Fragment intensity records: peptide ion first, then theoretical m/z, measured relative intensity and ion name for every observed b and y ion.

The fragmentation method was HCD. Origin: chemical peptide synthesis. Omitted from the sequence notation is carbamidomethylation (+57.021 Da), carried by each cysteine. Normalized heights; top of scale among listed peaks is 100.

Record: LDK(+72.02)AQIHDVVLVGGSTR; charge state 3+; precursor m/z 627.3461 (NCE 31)
175.119: 11 = y1
229.118: 14 = b2
276.167: 3 = y2
288.659: 2 = y6^2
345.201: 1 = y7^2
363.199: 2 = y3
371.211: 1 = b6^2
420.220: 16 = y4
477.242: 100 = y5
570.312: 2 = y11^2
576.310: 63 = y6
689.394: 49 = y7
702.398: 1 = b12^2
741.414: 11 = b6
788.462: 27 = y8
878.473: 1 = b7
1002.558: 1 = y10
1139.617: 1 = y11

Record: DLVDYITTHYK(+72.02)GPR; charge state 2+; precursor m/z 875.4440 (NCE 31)
175.119: 59 = y1
229.118: 100 = b2
272.172: 13 = y2
328.187: 13 = b3
329.193: 23 = y3
443.214: 37 = b4
465.743: 3 = y7^2
516.267: 24 = y8^2
529.309: 15 = y4
572.809: 6 = y9^2
606.277: 22 = b5
611.293: 4 = b10^2
654.341: 8 = y10^2
692.373: 32 = y5
711.854: 11 = y11^2
719.361: 1 = b6
761.388: 17 = y12^2
788.388: 8 = b13^2
820.409: 1 = b7
829.432: 36 = y6
930.479: 38 = y7
1031.527: 63 = y8
1144.611: 37 = y9
1221.579: 2 = b10
1307.674: 12 = y10
1421.695: 2 = b11
1422.701: 19 = y11
1478.716: 1 = b12

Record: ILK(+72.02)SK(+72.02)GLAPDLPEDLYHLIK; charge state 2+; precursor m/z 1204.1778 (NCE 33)
147.113: 6 = y1
227.175: 7 = b2
260.197: 4 = y2
373.281: 4 = y3
427.292: 46 = b3
510.340: 25 = y4
514.324: 10 = b4
673.403: 16 = y5
714.440: 4 = b5
771.461: 11 = b6
786.487: 23 = y6
884.545: 6 = b7
901.514: 8 = y7
955.582: 7 = b8
1030.557: 3 = y8
1127.609: 41 = y9
1240.694: 30 = y10
1355.721: 8 = y11
1452.773: 100 = y12
1523.810: 31 = y13
1636.895: 9 = y14
1693.916: 24 = y15
1894.032: 4 = y16
1981.064: 5 = y17

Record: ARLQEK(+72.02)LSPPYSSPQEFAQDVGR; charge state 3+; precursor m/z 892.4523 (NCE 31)
175.119: 67 = y1
232.140: 11 = y2
235.148: 4 = b4^2
331.209: 10 = y3
341.230: 2 = b3
399.727: 2 = b6^2
446.236: 16 = y4
456.269: 12 = b7^2
499.785: 10 = b8^2
548.311: 3 = b9^2
573.781: 19 = y10^2
574.294: 46 = y5
598.331: 8 = b5
617.297: 10 = y11^2
645.331: 22 = y6
678.370: 3 = b11^2
721.886: 4 = b12^2
790.871: 11 = y14^2
792.400: 26 = y7
798.447: 7 = b6
839.397: 100 = y15^2
911.531: 13 = b7
921.442: 32 = y8
939.455: 1 = y17^2
998.563: 70 = b8
1039.513: 1 = y18^2
1049.501: 6 = y9
1051.531: 2 = b18^2
1146.554: 38 = y10
1173.074: 4 = b20^2
1233.586: 10 = y11
1320.618: 11 = y12
1355.732: 1 = b11
1442.764: 3 = b12
1483.681: 5 = y13
1529.796: 9 = b13
1677.787: 1 = y15

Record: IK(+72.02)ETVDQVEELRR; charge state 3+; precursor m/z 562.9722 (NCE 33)
175.119: 16 = y1
222.656: 1 = y3^2
287.177: 2 = y4^2
314.207: 10 = b2
401.233: 1 = y6^2
443.250: 3 = b3
444.304: 3 = y3
465.262: 27 = y7^2
522.775: 5 = y8^2
544.298: 1 = b4
572.309: 9 = y9^2
573.347: 2 = y4
622.833: 37 = y10^2
678.848: 16 = b11^2
687.355: 100 = y11^2
702.389: 3 = y5
787.413: 78 = y12^2
801.458: 1 = y6
929.516: 2 = y7
1044.543: 1 = y8

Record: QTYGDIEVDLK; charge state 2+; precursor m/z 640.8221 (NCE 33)
147.113: 82 = y1
230.114: 13 = b2
260.197: 100 = y2
302.171: 69 = y5^2
375.224: 50 = y3
474.292: 15 = y4
603.335: 25 = y5
716.419: 23 = y6
831.446: 20 = y7
888.467: 33 = y8
1051.531: 31 = y9

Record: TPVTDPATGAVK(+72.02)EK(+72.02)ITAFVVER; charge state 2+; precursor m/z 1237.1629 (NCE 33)
175.119: 46 = y1
199.108: 62 = b2
298.176: 76 = b3
304.162: 13 = y2
399.224: 26 = b4
403.230: 30 = y3
502.298: 27 = y4
514.251: 89 = b5
649.367: 33 = y5
682.341: 15 = b7
720.404: 30 = y6
783.388: 8 = b8
821.452: 69 = y7
840.410: 2 = b9
911.447: 10 = b10
934.536: 44 = y8
980.541: 16 = y17^2
1010.515: 8 = b11
1134.652: 59 = y9
1210.631: 3 = b12
1263.694: 67 = y10
1463.810: 100 = y11
1539.790: 3 = b14
1562.879: 50 = y12
1633.916: 28 = y13
1690.937: 73 = y14
1791.985: 38 = y15
1863.022: 12 = y16
1960.075: 87 = y17

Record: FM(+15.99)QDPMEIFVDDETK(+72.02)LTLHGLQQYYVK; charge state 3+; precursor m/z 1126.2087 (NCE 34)
147.113: 40 = y1
246.181: 40 = y2
295.111: 100 = b2
538.197: 44 = b4
572.308: 48 = y4
998.531: 90 = y8
1135.589: 68 = y9
1349.721: 99 = y11

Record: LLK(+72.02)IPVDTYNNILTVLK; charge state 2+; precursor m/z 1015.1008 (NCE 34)
147.113: 2 = y1
227.175: 9 = b2
260.197: 3 = y2
359.265: 2 = y3
427.292: 100 = b3
460.313: 4 = y4
540.376: 4 = b4
573.397: 5 = y5
637.428: 1 = b5
686.481: 2 = y6
745.417: 2 = y13^2
800.524: 2 = y7
914.567: 4 = y8
1077.630: 3 = y9
1178.678: 4 = y10
1293.705: 6 = y11
1343.721: 2 = b11
1392.773: 2 = y12
1489.826: 39 = y13
1602.910: 3 = y14